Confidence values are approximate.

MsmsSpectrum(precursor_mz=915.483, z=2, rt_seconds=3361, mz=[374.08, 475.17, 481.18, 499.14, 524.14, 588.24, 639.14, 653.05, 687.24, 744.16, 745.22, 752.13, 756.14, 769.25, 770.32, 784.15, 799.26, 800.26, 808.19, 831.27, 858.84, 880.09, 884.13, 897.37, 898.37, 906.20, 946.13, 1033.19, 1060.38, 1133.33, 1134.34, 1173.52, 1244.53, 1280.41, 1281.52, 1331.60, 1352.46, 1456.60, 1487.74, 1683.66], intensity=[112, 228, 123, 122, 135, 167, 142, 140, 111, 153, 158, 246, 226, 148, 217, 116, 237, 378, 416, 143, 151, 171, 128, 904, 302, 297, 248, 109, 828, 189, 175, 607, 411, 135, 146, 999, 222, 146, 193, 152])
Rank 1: LTQGVSALNDDQLTQVK
Chance of being right: 0.99
Mods: none; Monoisotopic mass: 1828.9531 Da; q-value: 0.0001; Precursor neutral mass: 1828.951 Da; Residues whose order the peaks leave open: G4-V5, N9-D10, D11-Q12, Q15-V16
Peak assignments: y3 at 374.08; y4 at 475.17; y5 at 588.24; y7 at 831.27; y9 at 1060.38; y10 at 1173.52; y11 at 1244.53; y12 at 1331.60; y14 at 1487.74; y14²⁺ at 744.16; y15²⁺ at 808.19; y16²⁺ at 858.84; b5 at 499.14; b8 at 770.32; b14 at 1456.60; b16 at 1683.66; y15-H2O²⁺ at 799.26; b5-H2O at 481.18; b7-H2O at 639.14; precursor-H2O²⁺ at 906.20

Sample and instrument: Enzymatic digestion was performed using trypsin. Recorded with CID fragmentation (instrument: Orbitrap Fusion Lumos). Fragment tolerance: 0.5 m/z.